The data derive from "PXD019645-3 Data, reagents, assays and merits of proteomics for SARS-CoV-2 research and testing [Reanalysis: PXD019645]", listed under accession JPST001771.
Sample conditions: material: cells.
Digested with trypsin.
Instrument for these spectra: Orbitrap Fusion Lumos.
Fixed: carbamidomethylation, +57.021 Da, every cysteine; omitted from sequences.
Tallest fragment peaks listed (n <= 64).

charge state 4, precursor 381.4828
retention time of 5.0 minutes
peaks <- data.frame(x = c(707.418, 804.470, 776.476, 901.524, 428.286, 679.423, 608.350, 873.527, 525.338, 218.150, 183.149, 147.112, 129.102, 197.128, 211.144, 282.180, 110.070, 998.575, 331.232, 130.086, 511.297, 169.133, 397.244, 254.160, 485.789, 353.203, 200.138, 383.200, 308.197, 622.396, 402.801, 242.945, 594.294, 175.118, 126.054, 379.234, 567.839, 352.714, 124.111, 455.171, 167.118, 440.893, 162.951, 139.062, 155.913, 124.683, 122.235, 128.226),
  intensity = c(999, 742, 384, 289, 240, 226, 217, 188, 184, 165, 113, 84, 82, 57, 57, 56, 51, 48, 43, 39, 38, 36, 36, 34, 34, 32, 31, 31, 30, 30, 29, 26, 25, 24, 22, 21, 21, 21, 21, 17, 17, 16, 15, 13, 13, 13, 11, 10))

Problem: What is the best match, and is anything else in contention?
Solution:
1. RPEKPVPPPPPIAK (prob. 99%)

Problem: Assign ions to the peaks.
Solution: 707.418: b(6), 804.470: b(7), 776.476: a(7), 901.524: b(8), 428.286: y(4), 679.423: a(6), 608.350: b(5), 873.527: a(8), 525.338: y(5), 218.150: y(2), 183.149: int(PI-CO), 147.112: y(1), 129.102: y(1)-H2O, 197.128: int(PV), 211.144: int(PI), 282.180: int(PIA), 998.575: b(9), 331.232: y(3), 130.086: y(1)-NH3, 511.297: b(4), 169.133: int(PV-CO), 254.160: b(2), 200.138: y(2)-H2O, 383.200: b(3), 308.197: int(PPI), 622.396: y(6), 379.234: int(PPIA)

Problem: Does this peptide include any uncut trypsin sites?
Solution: Missed cleavages: none.

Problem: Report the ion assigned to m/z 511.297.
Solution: The signal at m/z 511.297 is annotated b(4): the first 4 residues (RPEK), charge 1+.

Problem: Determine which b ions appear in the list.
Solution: b2, b3, b4, b5, b6, b7, b8 and b9.

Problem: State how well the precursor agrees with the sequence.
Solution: The error is -0.7 ppm relative to the theoretical m/z of 381.4831.